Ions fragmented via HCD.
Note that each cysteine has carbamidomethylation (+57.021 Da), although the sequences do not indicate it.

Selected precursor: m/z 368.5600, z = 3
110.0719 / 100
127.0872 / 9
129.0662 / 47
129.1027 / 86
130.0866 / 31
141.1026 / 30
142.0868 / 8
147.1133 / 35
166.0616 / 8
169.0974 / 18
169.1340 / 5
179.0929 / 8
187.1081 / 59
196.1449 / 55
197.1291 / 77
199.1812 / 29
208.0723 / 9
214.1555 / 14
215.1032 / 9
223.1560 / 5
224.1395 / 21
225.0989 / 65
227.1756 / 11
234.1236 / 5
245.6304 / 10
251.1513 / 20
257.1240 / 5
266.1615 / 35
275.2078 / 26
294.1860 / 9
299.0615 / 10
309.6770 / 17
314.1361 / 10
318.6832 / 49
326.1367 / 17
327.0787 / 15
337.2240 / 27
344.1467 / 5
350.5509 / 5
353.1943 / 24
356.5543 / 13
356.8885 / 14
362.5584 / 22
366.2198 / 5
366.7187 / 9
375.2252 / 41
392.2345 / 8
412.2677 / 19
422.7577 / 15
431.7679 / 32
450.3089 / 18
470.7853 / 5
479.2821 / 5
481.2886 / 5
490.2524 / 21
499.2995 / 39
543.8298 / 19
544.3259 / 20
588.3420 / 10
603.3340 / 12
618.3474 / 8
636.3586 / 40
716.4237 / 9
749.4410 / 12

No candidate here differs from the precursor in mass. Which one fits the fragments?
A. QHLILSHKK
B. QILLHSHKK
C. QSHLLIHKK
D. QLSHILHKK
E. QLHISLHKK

B, i.e. QILLHSHKK. The number of matched b and y ions is 5 for A, 10 for B, 4 for C, 5 for D and 5 for E.

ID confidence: confident, 99%
Marked peaks: 110.0719: Imm-H | 129.1027: y(1)-H2O | 130.0866: y(1)-NH3 | 147.1133: y(1) | 199.1812: internal IL-CO | 214.1555: a(2) | 223.1560: internal LH-CO | 224.1395: b(2)-H2O | 225.0989: internal HS | 227.1756: internal IL | 251.1513: internal LH | 266.1615: internal HK | 275.2078: y(2) | 294.1860: b(5)-H2O 2+ | 309.6770: y(5)-H2O 2+ | 318.6832: y(5) 2+ | 337.2240: b(3)-H2O | 353.1943: internal SHK | 362.5584: precursor-H2O 3+ | 366.2198: y(6)-H2O 2+ | 375.2252: y(6) 2+ | 412.2677: y(3) | 422.7577: y(7)-H2O 2+ | 431.7679: y(7) 2+ | 450.3089: b(4)-H2O | 479.2821: b(8) 2+ | 481.2886: y(4)-H2O | 490.2524: internal HSHK | 499.2995: y(4) | 618.3474: y(5)-H2O | 636.3586: y(5) | 749.4410: y(6)